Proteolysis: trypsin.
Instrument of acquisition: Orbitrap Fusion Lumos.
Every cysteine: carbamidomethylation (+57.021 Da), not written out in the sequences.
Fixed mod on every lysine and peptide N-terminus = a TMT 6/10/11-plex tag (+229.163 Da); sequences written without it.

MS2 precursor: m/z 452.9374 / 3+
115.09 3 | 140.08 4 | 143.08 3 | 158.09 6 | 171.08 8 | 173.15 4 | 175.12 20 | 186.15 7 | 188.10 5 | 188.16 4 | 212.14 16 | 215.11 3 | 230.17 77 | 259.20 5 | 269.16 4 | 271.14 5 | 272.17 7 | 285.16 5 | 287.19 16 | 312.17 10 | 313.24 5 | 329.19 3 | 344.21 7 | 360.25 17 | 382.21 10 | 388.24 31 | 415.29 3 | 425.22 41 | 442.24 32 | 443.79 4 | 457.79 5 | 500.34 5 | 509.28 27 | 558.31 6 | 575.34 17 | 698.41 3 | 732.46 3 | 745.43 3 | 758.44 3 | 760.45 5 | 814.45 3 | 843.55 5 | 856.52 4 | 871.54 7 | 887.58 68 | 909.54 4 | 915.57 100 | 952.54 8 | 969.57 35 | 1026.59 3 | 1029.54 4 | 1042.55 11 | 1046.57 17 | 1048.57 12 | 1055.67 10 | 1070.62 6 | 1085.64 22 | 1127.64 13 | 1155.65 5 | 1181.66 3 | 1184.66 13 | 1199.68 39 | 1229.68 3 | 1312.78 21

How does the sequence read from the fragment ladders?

The precursor at m/z 452.9374, charge 3+, has a neutral mass of 1355.790 Da.

y-ion ladder, read starting at the C-terminus, from H2O plus a proton (19.018):
y1 175.12: +156.10 = R
y2 272.17: +97.05 = P
y3 329.19: +57.02 = G
y4 442.24: +113.05 = P(+15.99)
y6 856.52: +414.28 = possibly G + K(+229.16) (order not shown)
y7 969.57: +113.05 = P(+15.99)
y8 1070.62: +101.05 = T
Delta (MH+ - last y): 286.18 = G with the terminal +229.16

Start at 1.007 (a proton) and follow the b series from the N-terminus:
b1 287.19: +286.18 = G with the terminal +229.16
b2 388.24: +101.05 = T
b? 558.31: +170.07 = an unassigned stretch
b? 915.57: +357.26 = K(+229.16)
b? 1085.64: +170.07 = an unassigned stretch
How far from the last b ion to MH+ minus water? 253.15 = possibly P + R (order not shown)

Across the two ladders, b 558.31 to the complement of y 856.52: 57.03 = G

GTP[Oxidation]GKP[Oxidation]GPR matches; calculated mass 1355.793 Da.

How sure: fairly confident, 90%
Peak annotations: 175.12 y1, 272.17 y2, 329.19 y3, 442.24 y4, 856.52 y6, 969.57 y7, 1070.62 y8, 287.19 b1, 388.24 b2, 558.31 b4, 915.57 b5, 1085.64 b7, 158.09 y1-NH3, 312.17 y3-NH3, 425.22 y4-NH3, 952.54 y7-NH3, 259.20 a1, 360.25 a2, 887.58 a5, 143.08 internal P[Oxidation]G-CO, 171.08 internal P[Oxidation]G, 415.29 internal GK, 698.41 internal P[Oxidation]GKP[Oxidation]G, 230.17 cleaved tag